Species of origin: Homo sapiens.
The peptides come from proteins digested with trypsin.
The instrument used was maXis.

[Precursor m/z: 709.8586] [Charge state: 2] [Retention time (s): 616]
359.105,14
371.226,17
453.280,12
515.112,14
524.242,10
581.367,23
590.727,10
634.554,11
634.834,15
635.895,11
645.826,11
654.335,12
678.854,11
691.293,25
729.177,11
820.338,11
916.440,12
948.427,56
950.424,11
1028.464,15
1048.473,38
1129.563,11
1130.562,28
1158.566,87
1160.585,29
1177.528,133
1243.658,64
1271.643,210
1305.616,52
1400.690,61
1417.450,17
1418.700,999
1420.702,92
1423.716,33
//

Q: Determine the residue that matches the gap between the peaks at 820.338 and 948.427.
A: The observed gap, 128.089, agrees with the residue mass of lysine (K), 128.095.

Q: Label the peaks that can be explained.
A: 371.226 = b3+, 581.367 = y5-H2O+, 691.293 = b5+, 820.338 = b6+, 948.427 = b7+, 1028.464 = b8-NH3+, 1048.473 = y8+, 1130.562 = a9+, 1158.566 = b9+, 1177.528 = y9+, 1243.658 = a10+, 1271.643 = b10+, 1305.616 = y10+, 1418.700 = precursor+

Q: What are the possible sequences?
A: LKEC[+57.0215]C[+57.0215]EKPLLE
Posterior probability: 0.99
Also possible: none